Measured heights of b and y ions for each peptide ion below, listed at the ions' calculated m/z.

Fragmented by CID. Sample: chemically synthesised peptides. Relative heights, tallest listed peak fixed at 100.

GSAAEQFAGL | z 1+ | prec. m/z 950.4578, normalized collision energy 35
* 407.229 2.0% y4
* 416.178 4.0% b5
* 535.287 11.0% y5
* 544.236 13.0% b6
* 664.330 5.0% y6
* 691.305 51.0% b7
* 735.367 7.0% y7
* 762.342 100.0% b8
* 806.404 7.0% y8
* 819.363 61.0% b9
* 893.436 1.0% y9

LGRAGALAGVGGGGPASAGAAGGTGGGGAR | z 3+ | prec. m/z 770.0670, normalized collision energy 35
* 303.178 1.0% y3
* 327.214 3.0% b3
* 360.199 4.0% y4
* 380.688 1.0% y10^2
* 384.230 2.0% b9^2
* 398.251 4.0% b4
* 417.220 7.0% y5
* 433.764 1.0% b10^2
* 444.718 1.0% y12^2
* 455.272 2.0% b5
* 474.242 22.0% y6
* 480.236 2.0% y13^2
* 519.296 2.0% b13^2
* 523.752 4.0% y14^2
* 526.310 5.0% b6
* 547.807 3.0% b14^2
* 575.290 17.0% y7
* 596.333 5.0% b15^2
* 607.797 24.0% y16^2
* 632.311 59.0% y8
* 636.308 11.0% y17^2
* 639.394 7.0% b7
* 664.819 4.0% y18^2
* 675.368 25.0% b17^2
* 689.333 100.0% y9
* 693.329 11.0% y19^2
* 710.431 41.0% b8
* 721.840 23.0% y20^2
* 739.397 25.0% b19^2
* 760.370 48.0% y10
* 774.916 2.0% b20^2
* 799.885 12.0% y22^2
* 810.434 90.0% b21^2
* 831.407 20.0% y11
* 835.404 8.0% y23^2
* 838.945 50.0% b22^2
* 866.521 17.0% b10
* 867.456 28.0% b23^2
* 888.428 60.0% y12
* 891.946 3.0% y24^2
* 917.980 23.0% b24^2
* 923.542 7.0% b11
* 927.464 2.0% y25^2
* 946.490 13.0% b25^2
* 955.975 2.0% y26^2
* 959.465 28.0% y13
* 975.001 8.0% b26^2
* 980.564 5.0% b12
* 991.494 2.0% y27^2
* 1003.512 4.0% b27^2
* 1032.022 3.0% b28^2
* 1037.585 7.0% b13
* 1046.497 18.0% y14
* 1067.541 8.0% b29^2
* 1069.544 2.0% y28^2
* 1094.607 12.0% b14
* 1117.534 2.0% y15
* 1214.587 7.0% y16
* 1262.696 4.0% b16
* 1271.609 2.0% y17
* 1420.766 1.0% b18
* 1442.673 3.0% y20

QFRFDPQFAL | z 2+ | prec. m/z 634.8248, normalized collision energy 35
* 203.139 2.0% y2
* 350.207 4.0% y3
* 432.235 1.0% b3
* 460.225 7.0% b7^2
* 478.266 3.0% y4
* 533.759 56.0% b8^2
* 569.277 100.0% b9^2
* 570.795 2.0% y9^2
* 575.319 12.0% y5
* 579.304 1.0% b4
* 694.331 11.0% b5
* 919.442 10.0% b7
* 1066.510 7.0% b8

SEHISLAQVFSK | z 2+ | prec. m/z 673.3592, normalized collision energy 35
* 234.145 3.0% y2
* 354.141 33.0% b3
* 381.213 10.0% y3
* 440.250 2.0% y8^2
* 467.225 25.0% b4
* 480.282 7.0% y4
* 554.257 9.0% b5
* 556.790 6.0% b10^2
* 565.322 100.0% y10^2
* 608.340 8.0% y5
* 629.843 3.0% y11^2
* 667.341 3.0% b6
* 679.377 11.0% y6
* 738.378 9.0% b7
* 792.461 14.0% y7
* 866.437 7.0% b8
* 879.493 93.0% y8
* 965.505 10.0% b9
* 992.578 36.0% y9
* 1112.573 7.0% b10
* 1129.636 3.0% y10
* 1199.605 3.0% b11

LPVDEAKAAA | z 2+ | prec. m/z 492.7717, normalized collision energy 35
* 211.144 6.0% b2
* 310.213 4.0% b3
* 360.224 2.0% y4
* 377.211 2.0% b7^2
* 387.703 3.0% y8^2
* 412.729 6.0% b8^2
* 425.239 6.0% b4
* 431.261 6.0% y5
* 436.230 100.0% y9^2
* 448.248 24.0% b9^2
* 554.282 4.0% b5
* 560.304 7.0% y6
* 625.319 4.0% b6
* 675.331 26.0% y7
* 753.414 6.0% b7
* 774.399 21.0% y8
* 824.451 5.0% b8
* 871.452 7.0% y9
* 895.488 2.0% b9

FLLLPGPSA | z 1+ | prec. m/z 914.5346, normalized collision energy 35
* 274.140 6.0% y3
* 331.161 1.0% y4
* 428.214 100.0% y5
* 487.328 2.0% b4
* 541.298 19.0% y6
* 584.381 2.0% b5
* 641.402 3.0% b6
* 654.382 1.0% y7
* 825.487 8.0% b8

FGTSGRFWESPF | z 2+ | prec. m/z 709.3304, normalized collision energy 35
* 263.139 62.0% y2
* 306.145 2.0% b3
* 350.171 29.0% y3
* 393.177 1.0% b4
* 470.227 11.0% b8^2
* 479.214 5.0% y4
* 534.749 3.0% b9^2
* 556.762 3.0% y9^2
* 578.265 13.0% b10^2
* 606.299 11.0% b6
* 607.285 12.0% y10^2
* 626.791 30.0% b11^2
* 635.796 53.0% y11^2
* 665.293 13.0% y5
* 753.368 13.0% b7
* 812.361 5.0% y6
* 939.447 28.0% b8
* 968.462 3.0% y7
* 1025.484 8.0% y8
* 1068.490 73.0% b9
* 1112.516 7.0% y9
* 1155.522 100.0% b10
* 1213.564 2.0% y10
* 1252.575 1.0% b11
* 1270.585 5.0% y11

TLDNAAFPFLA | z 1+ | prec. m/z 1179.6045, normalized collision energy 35
* 447.260 42.0% y4
* 586.283 2.0% b6
* 594.329 44.0% y5
* 665.366 7.0% y6
* 733.352 77.0% b7
* 830.404 3.0% b8
* 850.446 4.0% y8
* 965.473 2.0% y9
* 977.473 20.0% b9
* 1090.557 100.0% b10

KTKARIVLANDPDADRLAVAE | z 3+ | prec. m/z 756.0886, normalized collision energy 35
* 219.098 2.0% y2
* 399.271 3.0% b7^2
* 455.813 5.0% b8^2
* 491.332 6.0% b9^2
* 528.770 10.0% y10^2
* 548.353 8.0% b10^2
* 585.383 1.0% b5
* 586.283 1.0% y11^2
* 605.867 100.0% b11^2
* 654.393 2.0% b12^2
* 658.388 6.0% y6
* 678.823 2.0% y13^2
* 698.467 2.0% b6
* 711.907 11.0% b13^2
* 735.365 2.0% y14^2
* 747.425 5.0% b14^2
* 773.415 3.0% y7
* 784.899 2.0% y15^2
* 797.536 2.0% b7
* 804.939 8.0% b15^2
* 844.452 10.0% y8
* 882.989 2.0% b16^2
* 910.620 5.0% b8
* 919.492 2.0% y17^2
* 939.531 4.0% b17^2
* 955.010 4.0% y18^2
* 959.479 4.0% y9
* 975.050 26.0% b18^2
* 981.657 7.0% b9
* 1019.058 16.0% y19^2
* 1024.584 53.0% b19^2
* 1056.532 66.0% y10
* 1060.103 31.0% b20^2
* 1069.582 19.0% y20^2
* 1095.700 2.0% b10
* 1171.559 6.0% y11
* 1210.727 14.0% b11
* 1285.602 2.0% y12
* 1356.639 2.0% y13